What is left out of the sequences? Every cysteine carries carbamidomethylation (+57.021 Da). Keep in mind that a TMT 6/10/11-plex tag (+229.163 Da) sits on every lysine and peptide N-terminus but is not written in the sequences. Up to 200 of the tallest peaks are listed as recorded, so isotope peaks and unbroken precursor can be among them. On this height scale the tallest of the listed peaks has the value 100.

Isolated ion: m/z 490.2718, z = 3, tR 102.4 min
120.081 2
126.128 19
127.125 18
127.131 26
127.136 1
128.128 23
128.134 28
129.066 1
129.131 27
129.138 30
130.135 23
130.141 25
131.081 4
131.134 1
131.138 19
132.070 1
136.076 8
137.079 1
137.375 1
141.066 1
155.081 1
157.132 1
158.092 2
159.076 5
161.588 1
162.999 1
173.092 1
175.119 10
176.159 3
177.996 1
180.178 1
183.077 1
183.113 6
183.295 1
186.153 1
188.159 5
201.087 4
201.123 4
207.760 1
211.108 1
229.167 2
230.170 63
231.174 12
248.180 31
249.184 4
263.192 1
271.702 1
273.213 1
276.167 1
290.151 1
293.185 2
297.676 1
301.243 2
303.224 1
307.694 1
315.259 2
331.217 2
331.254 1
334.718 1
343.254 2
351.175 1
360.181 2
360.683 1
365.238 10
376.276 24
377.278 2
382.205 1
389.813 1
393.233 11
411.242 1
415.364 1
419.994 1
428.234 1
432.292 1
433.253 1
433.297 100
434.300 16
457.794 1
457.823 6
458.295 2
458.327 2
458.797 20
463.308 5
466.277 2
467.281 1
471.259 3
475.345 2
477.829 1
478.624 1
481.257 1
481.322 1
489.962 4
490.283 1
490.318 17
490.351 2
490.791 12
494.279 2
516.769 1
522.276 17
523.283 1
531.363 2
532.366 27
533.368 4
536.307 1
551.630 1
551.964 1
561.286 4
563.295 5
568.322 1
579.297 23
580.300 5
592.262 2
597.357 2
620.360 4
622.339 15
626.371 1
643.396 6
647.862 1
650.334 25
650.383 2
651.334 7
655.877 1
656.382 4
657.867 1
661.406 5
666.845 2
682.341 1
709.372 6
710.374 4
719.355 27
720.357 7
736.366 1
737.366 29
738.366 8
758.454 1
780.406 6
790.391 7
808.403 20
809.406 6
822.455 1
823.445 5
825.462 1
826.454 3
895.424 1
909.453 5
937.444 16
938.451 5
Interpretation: YEGASAEVGK
Match probability: 0.99
Mods: only the fixed ones
Formula: C59[13C]8H107N13[15N]2O21
Theoretical neutral mass: 1467.7975 Da
Explained intensity: 77%
Source protein: Uveal autoantigen with coiled-coil domains and ankyrin repeats (UACA, Q9BZF9)
Taxon: Homo sapiens
Neutral mass: 1467.794 Da
Order not fixed by the main ion series: none
Peak identities: 433.297 [y2], 230.170 [cleaved tag], 129.138 [reporter], 737.366 [b5], 128.134 [reporter], 129.131 [reporter], 532.366 [y3], 719.355 [b5-H2O], 127.131 [reporter], 130.141 [reporter], 650.334 [b4], 376.276 [y1], 579.297 [b3], 130.135 [reporter], 128.128 [reporter], 808.403 [b6], 126.128 [reporter], 131.138 [reporter], 127.125 [reporter], 522.276 [b2], 434.300 [y2 iso1], 937.444 [b7], 622.339 [a4], 231.174 [cleaved tag iso1], 393.233 [b1], 365.238 [a1], 738.366 [b5 iso1], 136.076 [imm Y], 651.334 [b4 iso1], 720.357 [b5-H2O iso1], 790.391 [b6-H2O], 709.372 [a5], 780.406 [a6], 809.406 [b6 iso1], 643.396 [y4-H2O], 661.406 [y4], 909.453 [a7], 938.451 [b7 iso1], 580.300 [b3 iso1], 159.076 [int(AS)], 533.368 [y3 iso1], 201.087 [int(AE)], 710.374 [a5 iso1], 131.081 [int(AS-CO)], 561.286 [b3-H2O], 494.279 [a2], 377.278 [y1 iso1], 523.283 [b2 iso1], 173.092 [int(AE-CO)], 141.066 [int(AS-H2O)], 131.134 [reporter], 127.136 [reporter], 183.077 [int(AE-H2O)], 129.066 [int(GA)], 137.079 [imm Y iso1]

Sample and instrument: The biological source of the sample is Homo sapiens. Sample conditions: material: lung tissue; clinical group: never-smoker lung adenocarcinoma without EGFR or ALK alteration; extract: tryptic peptides, high-pH reversed-phase fraction, global proteome; fraction: 4. Proteolytic enzyme: trypsin. Note that the data were acquired on Q Exactive with HCD fragmentation.